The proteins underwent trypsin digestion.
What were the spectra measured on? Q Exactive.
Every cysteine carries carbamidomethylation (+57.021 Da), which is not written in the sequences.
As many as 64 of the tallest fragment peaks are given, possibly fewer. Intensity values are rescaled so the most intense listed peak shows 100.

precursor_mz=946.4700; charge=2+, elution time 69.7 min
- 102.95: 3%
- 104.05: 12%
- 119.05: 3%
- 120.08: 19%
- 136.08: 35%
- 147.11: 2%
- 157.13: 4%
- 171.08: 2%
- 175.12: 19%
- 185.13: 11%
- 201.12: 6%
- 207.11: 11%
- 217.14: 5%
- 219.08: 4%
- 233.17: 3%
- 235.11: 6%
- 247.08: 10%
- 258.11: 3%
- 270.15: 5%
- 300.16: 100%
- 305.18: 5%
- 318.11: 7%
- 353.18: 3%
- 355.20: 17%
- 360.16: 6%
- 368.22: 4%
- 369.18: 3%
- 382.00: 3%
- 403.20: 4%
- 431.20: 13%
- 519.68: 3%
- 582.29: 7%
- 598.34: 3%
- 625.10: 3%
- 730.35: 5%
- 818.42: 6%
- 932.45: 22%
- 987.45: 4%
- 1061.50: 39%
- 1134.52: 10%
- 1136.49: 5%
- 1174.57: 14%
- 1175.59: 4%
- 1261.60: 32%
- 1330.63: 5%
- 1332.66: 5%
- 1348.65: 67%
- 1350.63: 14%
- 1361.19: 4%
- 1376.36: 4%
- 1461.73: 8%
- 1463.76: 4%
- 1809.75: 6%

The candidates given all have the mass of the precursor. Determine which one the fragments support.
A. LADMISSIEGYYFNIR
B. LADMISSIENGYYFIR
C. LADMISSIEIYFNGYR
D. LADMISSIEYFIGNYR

LADMISSIENGYYFIR, listed as B. Counting the matched b and y ions gives 10 for A, 12 for B, 10 for C and 10 for D.

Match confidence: 0.99
Fragment matches: 175.12 y1, 598.34 y4, 818.42 y6, 932.45 y7, 1061.50 y8, 1174.57 y9, 1261.60 y10, 1348.65 y11, 1461.73 y12, 185.13 b2, 300.16 b3, 431.20 b4, 1330.63 y11-H2O, 157.13 a2, 403.20 a4, 201.12 internal IS, 219.08 internal DM-CO, 247.08 internal DM, 318.11 internal ADM, 104.05 Imm-M, 120.08 Imm-F, 136.08 Imm-Y